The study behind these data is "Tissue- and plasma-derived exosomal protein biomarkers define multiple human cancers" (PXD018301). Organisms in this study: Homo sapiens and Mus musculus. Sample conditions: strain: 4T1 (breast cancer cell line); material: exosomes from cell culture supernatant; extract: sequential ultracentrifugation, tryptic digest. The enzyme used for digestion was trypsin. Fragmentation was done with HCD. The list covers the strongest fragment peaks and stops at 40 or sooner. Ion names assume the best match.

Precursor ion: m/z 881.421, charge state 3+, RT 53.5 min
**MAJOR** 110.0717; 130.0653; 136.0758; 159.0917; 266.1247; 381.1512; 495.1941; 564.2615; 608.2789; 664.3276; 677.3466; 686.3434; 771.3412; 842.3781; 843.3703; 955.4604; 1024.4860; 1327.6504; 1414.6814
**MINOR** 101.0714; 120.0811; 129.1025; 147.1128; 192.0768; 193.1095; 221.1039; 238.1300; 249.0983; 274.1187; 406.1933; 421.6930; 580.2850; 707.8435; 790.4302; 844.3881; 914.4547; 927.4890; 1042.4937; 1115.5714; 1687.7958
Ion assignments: 101.0714: a1 | 110.0717: imm. H | 129.1025: y1-H2O | 136.0758: imm. Y | 147.1128: y1 | 159.0917: imm. W | 238.1300: a2 | 266.1247: b2 | 274.1187: y6-NH3++ | 381.1512: b3 | 406.1933: y4 | 421.6930: b8++ | 495.1941: b5 | 564.2615: y6 | 580.2850: a6 | 608.2789: b6 | 664.3276: y13++ | 677.3466: y7 | 707.8435: y14++ | 771.3412: b7 | 790.4302: y8 | 842.3781: b8 | 927.4890: y9 | 955.4604: b9 | 1024.4860: b10-H2O | 1042.4937: b10 | 1115.5714: y11 | 1327.6504: y13 | 1414.6814: y14 | 1687.7958: y16
Proposed peptide: [Carbamidomethyl]-AHDGGIYAISWSPDSTHLLSASGDK
ID confidence: 0.65
Alternative assignments: AH[Carbamidomethyl]DGGIYAISWSPDSTHLLSASGDK 0.10; another sequence or form 0.25
The doubt is over which residue is modified.